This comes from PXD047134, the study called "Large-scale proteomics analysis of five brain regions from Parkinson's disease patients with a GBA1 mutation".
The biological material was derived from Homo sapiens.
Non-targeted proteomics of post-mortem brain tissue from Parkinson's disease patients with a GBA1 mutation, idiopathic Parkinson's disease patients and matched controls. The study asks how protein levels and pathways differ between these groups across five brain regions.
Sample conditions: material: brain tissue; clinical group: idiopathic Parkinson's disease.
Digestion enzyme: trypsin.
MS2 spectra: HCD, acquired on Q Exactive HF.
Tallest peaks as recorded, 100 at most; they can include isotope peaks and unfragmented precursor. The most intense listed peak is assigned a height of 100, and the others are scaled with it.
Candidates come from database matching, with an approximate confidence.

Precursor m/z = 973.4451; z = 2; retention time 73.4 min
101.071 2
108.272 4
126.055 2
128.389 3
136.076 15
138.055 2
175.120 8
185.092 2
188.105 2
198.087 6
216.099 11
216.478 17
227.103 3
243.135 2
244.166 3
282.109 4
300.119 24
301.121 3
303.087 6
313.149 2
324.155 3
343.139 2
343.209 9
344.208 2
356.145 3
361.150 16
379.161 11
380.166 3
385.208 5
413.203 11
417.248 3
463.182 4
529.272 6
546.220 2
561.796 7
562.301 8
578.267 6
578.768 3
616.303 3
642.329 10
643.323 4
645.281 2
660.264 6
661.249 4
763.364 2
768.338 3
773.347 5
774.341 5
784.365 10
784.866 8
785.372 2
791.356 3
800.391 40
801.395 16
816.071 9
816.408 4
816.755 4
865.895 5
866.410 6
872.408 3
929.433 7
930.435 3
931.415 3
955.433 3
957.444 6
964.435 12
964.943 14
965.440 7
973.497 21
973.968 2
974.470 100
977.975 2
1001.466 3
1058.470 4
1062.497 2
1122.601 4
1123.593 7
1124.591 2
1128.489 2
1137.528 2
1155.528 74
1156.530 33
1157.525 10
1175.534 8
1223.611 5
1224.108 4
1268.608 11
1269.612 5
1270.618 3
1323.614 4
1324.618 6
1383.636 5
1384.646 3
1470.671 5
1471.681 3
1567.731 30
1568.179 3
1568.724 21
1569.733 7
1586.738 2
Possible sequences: {"QSYPSDLPEEPSSPQER": "confident"}
Mods: none | Monoisotopic mass: 1944.8701 Da | From protein: Microtubule-associated protein 2 (MAP2, P11137) | Protein positions: 642-658 | Neutral mass: 1944.876 Da | Specificity: one end was not made by the enzyme | Stretches of unproven order: Q1-S2, P11-S12, P14-E16
Ions assigned:
175.120,y1
529.272,y4
616.303,y5
800.391,y7
929.433,y8
1058.470,y9
1155.528,y10
578.267,y10++
1268.608,y11
1383.636,y12
1470.671,y13
1567.731,y14
784.365,y14++
865.895,y15++
216.099,b2
379.161,b3
791.356,b7
1137.528,y10-H2O
198.087,b2-H2O
361.150,b3-H2O
546.220,b5-NH3
660.264,b6-H2O
661.249,b6-NH3
773.347,b7-H2O
1128.489,b10-H2O
101.071,a1
188.105,a2
763.364,a7
964.435,parent-H2O++
185.092,int(PS)
227.103,int(PE)
282.109,int(PSD-H2O)
300.119,int(PSD)
313.149,int(SPQ)
356.145,int(PEE)
413.203,int(PSDL)
463.182,int(YPSD)
136.076,imm. Y
301.121,int(PSD) iso1
380.166,b3 iso1
578.768,y10++ iso1
784.866,y14++ iso1
785.372,y14++ iso2
801.395,y7 iso1
930.435,y8 iso1
964.943,parent-H2O++ iso1
965.440,parent-H2O++ iso2
1156.530,y10 iso1
1157.525,y10 iso2
1269.612,y11 iso1
1270.618,y11 iso2
1384.646,y12 iso1
1471.681,y13 iso1
1568.724,y14 iso1
1569.733,y14 iso2